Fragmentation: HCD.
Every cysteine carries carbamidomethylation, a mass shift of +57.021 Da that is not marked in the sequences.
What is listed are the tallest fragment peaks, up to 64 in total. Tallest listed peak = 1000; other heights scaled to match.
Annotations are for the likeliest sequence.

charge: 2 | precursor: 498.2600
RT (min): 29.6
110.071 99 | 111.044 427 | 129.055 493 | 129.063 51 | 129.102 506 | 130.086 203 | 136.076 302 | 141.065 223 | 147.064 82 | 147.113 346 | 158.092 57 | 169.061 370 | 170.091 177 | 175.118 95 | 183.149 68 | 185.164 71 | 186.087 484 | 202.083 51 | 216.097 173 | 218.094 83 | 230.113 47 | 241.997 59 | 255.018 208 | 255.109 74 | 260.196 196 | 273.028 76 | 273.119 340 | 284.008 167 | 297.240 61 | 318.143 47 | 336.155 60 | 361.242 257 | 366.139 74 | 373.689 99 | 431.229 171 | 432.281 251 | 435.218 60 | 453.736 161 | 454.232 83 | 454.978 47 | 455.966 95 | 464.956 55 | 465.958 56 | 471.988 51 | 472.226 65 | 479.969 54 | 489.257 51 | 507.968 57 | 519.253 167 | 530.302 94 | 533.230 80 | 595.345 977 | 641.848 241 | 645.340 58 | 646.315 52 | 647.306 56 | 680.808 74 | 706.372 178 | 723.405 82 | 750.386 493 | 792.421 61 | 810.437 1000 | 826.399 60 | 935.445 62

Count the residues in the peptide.
It contains 9 residues.

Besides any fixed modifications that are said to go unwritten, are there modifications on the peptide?
None to report.

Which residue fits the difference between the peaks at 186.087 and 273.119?
Delta = 87.032; match: serine (S) (residue mass 87.032).

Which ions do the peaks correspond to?
147.113 [y1], 260.196 [y2], 361.242 [y3], 432.281 [y4], 595.345 [y5], 723.405 [y6], 810.437 [y7], 186.087 [b2], 273.119 [b3], 129.102 [y1-18], 130.086 [y1-17], 706.372 [y6-17], 792.421 [y7-18], 453.736 [y8-18(2+)], 454.232 [y8-17(2+)], 169.061 [b2-17], 255.109 [b3-18], 158.092 [a2], 489.257 [p-18(2+)], 202.083 [int(NS)], 216.097 [int(SQ)], 318.143 [int(YAT-18)], 336.155 [int(YAT)], 136.076 [imm Y]

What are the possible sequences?
ANSQYATIK 99%